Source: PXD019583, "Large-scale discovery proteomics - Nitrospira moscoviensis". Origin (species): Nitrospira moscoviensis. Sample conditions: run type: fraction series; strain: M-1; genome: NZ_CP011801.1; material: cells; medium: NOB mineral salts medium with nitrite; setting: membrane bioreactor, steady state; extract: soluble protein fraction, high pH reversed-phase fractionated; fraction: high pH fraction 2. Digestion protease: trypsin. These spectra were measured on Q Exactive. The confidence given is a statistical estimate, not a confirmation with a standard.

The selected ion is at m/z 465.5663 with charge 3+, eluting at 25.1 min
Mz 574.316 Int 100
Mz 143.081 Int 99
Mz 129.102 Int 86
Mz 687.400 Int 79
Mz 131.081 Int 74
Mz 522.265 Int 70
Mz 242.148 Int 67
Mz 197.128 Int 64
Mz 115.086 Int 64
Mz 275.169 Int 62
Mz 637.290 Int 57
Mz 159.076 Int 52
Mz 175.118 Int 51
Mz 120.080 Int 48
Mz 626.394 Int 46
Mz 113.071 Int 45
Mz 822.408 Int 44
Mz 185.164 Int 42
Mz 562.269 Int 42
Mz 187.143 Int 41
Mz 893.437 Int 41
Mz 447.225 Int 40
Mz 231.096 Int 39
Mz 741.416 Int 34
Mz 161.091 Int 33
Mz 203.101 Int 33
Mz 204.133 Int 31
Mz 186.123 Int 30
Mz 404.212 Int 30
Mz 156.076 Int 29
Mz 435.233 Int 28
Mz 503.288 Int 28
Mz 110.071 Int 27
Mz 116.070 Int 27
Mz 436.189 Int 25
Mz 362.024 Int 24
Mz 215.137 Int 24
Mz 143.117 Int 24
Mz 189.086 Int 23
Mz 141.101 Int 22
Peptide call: GTLTEAGKDSPYR
Reliability: 99%
Next best: none
PTMs: none; Elemental formula: C59H95N17O22; Error: -4.8 ppm; Share of listed intensity explained: 27%; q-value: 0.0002; Protein: Glutamine--tRNA ligase (glnS, A0A0K2GIC4); Position in protein: 138-150; Species: Nitrospira moscoviensis
Ion assignments: 131.081 -> a2, 522.265 -> y4, 637.290 -> y5, 159.076 -> b2, 175.118 -> y1, 822.408 -> y7, 562.269 -> y10^2+, 893.437 -> y8, 447.225 -> y8^2+, 435.233 -> y3